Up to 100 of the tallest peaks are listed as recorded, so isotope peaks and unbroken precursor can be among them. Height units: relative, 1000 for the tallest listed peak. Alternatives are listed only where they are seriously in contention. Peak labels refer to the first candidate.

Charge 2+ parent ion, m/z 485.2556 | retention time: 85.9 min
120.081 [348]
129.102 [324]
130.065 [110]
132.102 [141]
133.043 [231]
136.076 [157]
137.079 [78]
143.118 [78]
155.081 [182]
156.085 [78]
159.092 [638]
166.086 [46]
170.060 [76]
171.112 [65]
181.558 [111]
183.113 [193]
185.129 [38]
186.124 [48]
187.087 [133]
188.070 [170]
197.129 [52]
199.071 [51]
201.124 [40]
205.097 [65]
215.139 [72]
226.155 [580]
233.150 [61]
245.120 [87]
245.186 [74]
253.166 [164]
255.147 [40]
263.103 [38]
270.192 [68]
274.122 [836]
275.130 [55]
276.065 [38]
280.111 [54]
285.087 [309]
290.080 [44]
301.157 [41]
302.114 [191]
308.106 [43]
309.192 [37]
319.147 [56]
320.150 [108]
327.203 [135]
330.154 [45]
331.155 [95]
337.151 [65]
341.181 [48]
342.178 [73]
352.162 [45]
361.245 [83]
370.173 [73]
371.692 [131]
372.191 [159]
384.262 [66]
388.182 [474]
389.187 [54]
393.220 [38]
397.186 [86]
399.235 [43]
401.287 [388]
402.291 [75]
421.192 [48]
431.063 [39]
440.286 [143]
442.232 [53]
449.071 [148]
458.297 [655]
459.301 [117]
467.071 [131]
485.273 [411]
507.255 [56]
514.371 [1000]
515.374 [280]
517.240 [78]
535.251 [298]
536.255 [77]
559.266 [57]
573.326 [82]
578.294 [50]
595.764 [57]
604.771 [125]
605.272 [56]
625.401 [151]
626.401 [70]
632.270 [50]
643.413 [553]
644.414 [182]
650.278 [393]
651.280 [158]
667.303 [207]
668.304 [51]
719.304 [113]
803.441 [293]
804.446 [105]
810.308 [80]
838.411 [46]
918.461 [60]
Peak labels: y1 = 132.102; y2 = 233.150; y3 = 361.245; y4 = 458.297; y5 = 573.326; b3 = 397.186; b7 = 838.411; y2-H2O = 215.139; y4-H2O = 440.286; y6-NH3++ = 371.692; a2 = 183.113; imm. W = 159.092; y4 13C = 459.301
Peptide call: (-17.03)-QVWDPKTL (confidence 0.99)
Calculated mass: 968.4967 Da; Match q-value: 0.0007; Protein match: Triple functional domain protein (TRIO, O75962); Position in protein: 1493-1500; Taxon: Homo sapiens
Probably co-isolated: KGSDFDC(+57.02)ELRLL, charge 3, m/z 484.91; its peaks: b2 = 186.124; y2 = 245.186; b4 = 388.182; y3 = 401.287; y4 = 514.371; b5 = 535.251; y5 = 643.413; b6 = 650.278; y6 = 803.441; b7 = 810.308

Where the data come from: In terms of species, the sample is from Homo sapiens. Proteins were proteolysed with chymotrypsin. Fragmentation by HCD; spectra measured on Orbitrap Eclipse.